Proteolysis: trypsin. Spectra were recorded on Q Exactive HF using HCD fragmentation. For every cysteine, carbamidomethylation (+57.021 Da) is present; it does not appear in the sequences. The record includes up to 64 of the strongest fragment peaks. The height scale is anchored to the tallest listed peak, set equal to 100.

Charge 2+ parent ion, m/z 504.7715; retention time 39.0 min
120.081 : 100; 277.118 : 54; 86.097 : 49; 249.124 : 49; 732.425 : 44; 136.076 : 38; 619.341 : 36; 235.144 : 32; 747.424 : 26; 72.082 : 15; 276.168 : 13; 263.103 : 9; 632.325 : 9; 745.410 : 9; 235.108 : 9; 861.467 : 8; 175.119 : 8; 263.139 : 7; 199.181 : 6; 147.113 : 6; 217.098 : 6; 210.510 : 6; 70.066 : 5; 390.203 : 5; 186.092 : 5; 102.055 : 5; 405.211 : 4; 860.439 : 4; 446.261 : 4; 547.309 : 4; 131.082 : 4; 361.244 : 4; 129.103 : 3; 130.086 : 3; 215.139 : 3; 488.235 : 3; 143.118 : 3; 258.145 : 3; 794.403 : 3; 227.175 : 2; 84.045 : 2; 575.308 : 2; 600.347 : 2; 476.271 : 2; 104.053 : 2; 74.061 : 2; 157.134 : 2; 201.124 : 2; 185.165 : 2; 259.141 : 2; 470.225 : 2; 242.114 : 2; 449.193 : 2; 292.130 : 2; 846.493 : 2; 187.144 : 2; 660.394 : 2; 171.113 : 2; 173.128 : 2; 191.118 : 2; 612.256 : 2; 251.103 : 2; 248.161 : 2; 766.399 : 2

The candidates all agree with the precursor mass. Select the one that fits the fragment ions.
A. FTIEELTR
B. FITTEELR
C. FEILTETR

FEILTETR, option C. Matched fragment ions of the b and y series: 4 for A, 2 for B and 8 for C.

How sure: secure
Assigned peaks:
- T immonium, 74.061
- E-H2O immonium, 84.045
- L/I immonium, 86.097
- E immonium, 102.055
- F immonium, 120.081
- y1, 175.119
- internal-LT-CO, 187.144
- internal-IL-CO, 199.181
- internal-LT, 215.139
- internal-IL, 227.175
- a2, 249.124
- y2-NH3, 259.141
- y2, 276.168
- b2, 277.118
- b3, 390.203
- y3, 405.211
- y5, 619.341
- y6, 732.425
- y7, 861.467
Another precursor seems to contribute: YVSLADTIK (2+, m/z 505.28): y1 147.113, b2 263.139, y3 361.244, y4 476.271, y5 547.309, y6 660.394, y7 747.424, y8 846.493